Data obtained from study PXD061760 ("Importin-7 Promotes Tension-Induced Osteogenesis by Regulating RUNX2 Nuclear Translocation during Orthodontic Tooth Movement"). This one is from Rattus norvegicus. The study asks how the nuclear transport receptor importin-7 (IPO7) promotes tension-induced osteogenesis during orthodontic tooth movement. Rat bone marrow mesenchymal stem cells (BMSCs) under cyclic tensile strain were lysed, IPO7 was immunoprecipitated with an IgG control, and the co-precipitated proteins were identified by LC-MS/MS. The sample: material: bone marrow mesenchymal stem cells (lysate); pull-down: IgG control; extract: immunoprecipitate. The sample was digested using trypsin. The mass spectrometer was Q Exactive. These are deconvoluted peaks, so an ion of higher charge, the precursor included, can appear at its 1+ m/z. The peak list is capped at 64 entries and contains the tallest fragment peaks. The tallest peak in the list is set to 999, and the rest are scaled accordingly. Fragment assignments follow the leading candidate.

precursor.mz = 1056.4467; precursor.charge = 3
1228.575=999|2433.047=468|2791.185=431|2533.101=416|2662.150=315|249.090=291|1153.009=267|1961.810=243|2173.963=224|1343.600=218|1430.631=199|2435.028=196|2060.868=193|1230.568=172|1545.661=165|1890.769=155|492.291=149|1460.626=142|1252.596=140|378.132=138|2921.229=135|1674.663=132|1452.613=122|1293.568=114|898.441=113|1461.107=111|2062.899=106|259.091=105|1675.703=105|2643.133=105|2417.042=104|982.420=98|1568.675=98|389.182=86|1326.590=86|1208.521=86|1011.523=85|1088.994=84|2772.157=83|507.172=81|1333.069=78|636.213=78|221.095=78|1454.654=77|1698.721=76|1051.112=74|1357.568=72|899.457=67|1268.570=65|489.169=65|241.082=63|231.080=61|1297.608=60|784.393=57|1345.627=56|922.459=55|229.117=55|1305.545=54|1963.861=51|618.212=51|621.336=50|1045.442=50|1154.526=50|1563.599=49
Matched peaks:
492.291	y4
621.336	y5 +E
784.393	y6 +Y
898.441	y7 +N
1011.523	y8 +I
1228.575	y10 +GC(+57.02)
2433.047	y21
249.090	b2 +M(+15.99)T
378.132	b3 +E
507.172	b4 +E
636.213	b5 +E
1357.568	b12
1154.526	y9-NH3
1208.521	y21-NH3^2+
2643.133	y23-H2O
231.080	b2-H2O
489.169	b4-H2O
618.212	b5-H2O
1293.568	b12-CH4SO
221.095	a2
Suggested sequence: M(+15.99)TEEEVEMLVAGHEDSNGC(+57.02)INYEAFVR + a sodium ion in place of a proton (+21.982 Da) (site open)
Est. probability: 40%
Precursor neutral mass: 3166.318 Da